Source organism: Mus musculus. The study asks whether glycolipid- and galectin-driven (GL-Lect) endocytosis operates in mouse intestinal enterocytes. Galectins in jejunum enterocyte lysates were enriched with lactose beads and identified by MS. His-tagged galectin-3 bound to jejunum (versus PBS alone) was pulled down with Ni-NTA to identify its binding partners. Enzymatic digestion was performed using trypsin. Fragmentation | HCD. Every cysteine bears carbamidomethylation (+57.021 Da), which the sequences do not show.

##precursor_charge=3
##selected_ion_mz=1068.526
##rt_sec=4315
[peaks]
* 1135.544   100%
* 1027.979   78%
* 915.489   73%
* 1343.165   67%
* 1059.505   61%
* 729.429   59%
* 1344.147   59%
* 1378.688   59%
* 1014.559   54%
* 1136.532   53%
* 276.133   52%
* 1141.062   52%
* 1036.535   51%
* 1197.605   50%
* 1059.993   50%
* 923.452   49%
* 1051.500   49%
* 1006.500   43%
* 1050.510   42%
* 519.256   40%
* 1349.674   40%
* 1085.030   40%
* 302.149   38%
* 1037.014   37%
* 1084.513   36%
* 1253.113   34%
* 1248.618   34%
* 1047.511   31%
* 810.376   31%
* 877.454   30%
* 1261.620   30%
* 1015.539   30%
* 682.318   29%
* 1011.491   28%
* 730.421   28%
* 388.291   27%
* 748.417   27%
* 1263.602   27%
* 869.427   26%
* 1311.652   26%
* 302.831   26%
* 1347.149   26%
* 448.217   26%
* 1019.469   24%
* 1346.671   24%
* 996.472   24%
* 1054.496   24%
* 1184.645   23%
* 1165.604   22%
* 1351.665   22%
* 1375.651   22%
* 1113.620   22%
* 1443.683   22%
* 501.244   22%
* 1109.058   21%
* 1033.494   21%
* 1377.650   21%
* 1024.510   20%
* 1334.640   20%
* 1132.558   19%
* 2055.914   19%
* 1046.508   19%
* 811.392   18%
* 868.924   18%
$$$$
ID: ATFQAYQILIGKDM(+15.99)EETIEEETSGDLKK 0.99
Modified residues: oxidation on M14 | Formula: C139H223N33O51S | Calculated monoisotopic mass: 3202.5591 Da | Matched intensity: 52% | Bonds covered: 14 of 27 | Taxon: Mus musculus | Order taken from the database: A1-Q4, G11-E16, T22-D25, L26-K28
Identified fragments: 276.133 is internal-FQ, 302.149 is b_3-H2O, 388.291 is y_3, 448.217 is b_4, 501.244 is b_5-H2O, 519.256 is b_5, 682.318 is b_6, 730.421 is y_7-H2O, 748.417 is y_7, 810.376 is b_7, 877.454 is y_8, 923.452 is b_8, 1006.500 is y_9, 1019.469 is y_18-NH3++, 1027.979 is y_18++, 1036.535 is b_9, 1084.513 is y_19++, 1109.058 is y_20-CH4SO++, 1132.558 is y_20-NH3++, 1135.544 is y_10, 1141.062 is y_20++, 1165.604 is y_21-CH4SO++, 1197.605 is y_21++, 1248.618 is y_11, 1253.113 is y_22-NH3++, 1261.620 is y_22++, 1334.640 is y_23-NH3++, 1343.165 is y_23++, 1346.671 is y_24-CH4SO++, 1349.674 is y_12, 1378.688 is y_24++